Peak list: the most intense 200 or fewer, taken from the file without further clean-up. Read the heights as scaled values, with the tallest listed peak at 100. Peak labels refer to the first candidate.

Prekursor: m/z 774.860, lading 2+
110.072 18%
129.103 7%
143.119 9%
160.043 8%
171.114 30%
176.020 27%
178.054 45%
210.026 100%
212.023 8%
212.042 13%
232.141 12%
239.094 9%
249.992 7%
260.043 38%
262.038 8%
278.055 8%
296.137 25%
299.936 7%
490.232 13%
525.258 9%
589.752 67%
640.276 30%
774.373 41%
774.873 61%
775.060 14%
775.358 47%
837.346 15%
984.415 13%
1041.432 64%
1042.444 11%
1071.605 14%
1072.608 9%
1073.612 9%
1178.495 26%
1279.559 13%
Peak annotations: 589.75 -> y10(2+), 1041.43 -> y9, 640.28 -> y11(2+), 171.11 -> b2, 1178.50 -> y10, 296.14 -> int(THG), 110.07 -> immonium H, 837.35 -> y7, 984.42 -> y8, 490.23 -> y4, 232.14 -> y2, 1042.44 -> y9 isotope, 143.12 -> a2
ID: AVVTHGFTMDEEGR 0.99
Elemental formula: C65H101N19O23S | Monoisotopic mass: 1547.7038 Da | Bond coverage: 8 of 13 | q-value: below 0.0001 | Measured neutral mass: 1547.705 Da | Order not fixed by the main ion series: A1-V2, T8-D10, G13-R14

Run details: Digestion protease: trypsin. The peptides were measured on Q Exactive.